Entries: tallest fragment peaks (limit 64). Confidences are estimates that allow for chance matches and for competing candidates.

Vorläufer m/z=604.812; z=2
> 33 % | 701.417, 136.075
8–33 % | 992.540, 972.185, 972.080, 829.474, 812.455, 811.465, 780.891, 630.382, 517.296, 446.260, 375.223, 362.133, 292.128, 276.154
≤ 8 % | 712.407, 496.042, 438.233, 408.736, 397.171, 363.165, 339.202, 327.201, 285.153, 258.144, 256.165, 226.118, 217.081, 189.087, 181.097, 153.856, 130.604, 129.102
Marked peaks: 276.15 -> y2 +EK, 375.22 -> y3 +V, 446.26 -> y4 +A, 517.30 -> y5 +A, 630.38 -> y6 +L, 701.42 -> y7 +A, 829.47 -> y8 +Q, 992.54 -> y9 +Y, 217.08 -> b2 +DT, 129.10 -> y1-H2O, 258.14 -> y2-H2O, 811.47 -> y8-H2O, 812.46 -> y8-NH3, 362.13 -> b3-H2O, 189.09 -> a2, 256.17 -> ALA internal, 292.13 -> YQ internal, 327.20 -> ALAA internal, 363.17 -> YQA internal, 136.08 -> immonium Y
Peptide matches:
- DTYQALAAVEK (prob. 99%)
Modifications: none | Formula: C53H85N13O19 | Intensity explained: 83% | Bond coverage: 8 of 10 | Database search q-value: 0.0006 | Protein: AP complex subunit beta (SS50377_11226, V6M5H2) | Taxon: Spironucleus salmonicida

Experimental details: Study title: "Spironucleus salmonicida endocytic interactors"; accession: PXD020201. Species sampled: Spironucleus salmonicida. Recorded for this sample: extract: native anti-HA co-immunoprecipitation eluate. Proteins were cut into peptides with trypsin. Note that the instrument was Orbitrap Fusion Lumos.